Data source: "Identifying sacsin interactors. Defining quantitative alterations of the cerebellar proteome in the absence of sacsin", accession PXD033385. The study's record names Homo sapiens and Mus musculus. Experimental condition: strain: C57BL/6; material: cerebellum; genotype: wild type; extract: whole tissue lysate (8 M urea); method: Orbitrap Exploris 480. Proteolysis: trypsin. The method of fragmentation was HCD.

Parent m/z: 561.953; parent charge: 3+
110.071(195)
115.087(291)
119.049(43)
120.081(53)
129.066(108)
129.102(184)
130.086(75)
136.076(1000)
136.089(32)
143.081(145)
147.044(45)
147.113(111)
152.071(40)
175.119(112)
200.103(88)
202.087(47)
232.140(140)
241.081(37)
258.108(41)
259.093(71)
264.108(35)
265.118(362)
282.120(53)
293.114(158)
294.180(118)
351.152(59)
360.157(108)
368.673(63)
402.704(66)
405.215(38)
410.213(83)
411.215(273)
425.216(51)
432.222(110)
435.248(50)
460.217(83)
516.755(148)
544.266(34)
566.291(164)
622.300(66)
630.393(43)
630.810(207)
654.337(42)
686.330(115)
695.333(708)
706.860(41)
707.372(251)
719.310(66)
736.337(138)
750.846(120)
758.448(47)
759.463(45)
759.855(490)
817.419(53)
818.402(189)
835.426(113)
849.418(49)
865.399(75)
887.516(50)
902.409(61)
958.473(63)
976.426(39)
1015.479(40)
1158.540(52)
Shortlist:
1. SGHKPDNIQGNLEFK 99%
Elemental formula: C73H114N22O24
Calculated monoisotopic mass: 1682.8376 Da
Bond coverage: 8 of 14
Protein: ATP-dependent translocase ABCB1 (Abcb1a, P21447)
Residues: 377-391
Assigned peaks:
  147.11 y1
  294.18 y2
  707.37 y6
  835.43 y7
  282.12 b3
  410.21 b4
  622.30 b6
  736.34 b7
  368.67 b7^2
  849.42 b8
  425.22 b8^2
  129.10 y1-H2O
  130.09 y1-NH3
  405.22 y3-H2O
  817.42 y7-H2O
  818.40 y7-NH3
  264.11 b3-H2O
  719.31 b7-NH3
  360.16 b7-NH3^2
  110.07 Imm-H
  120.08 Imm-F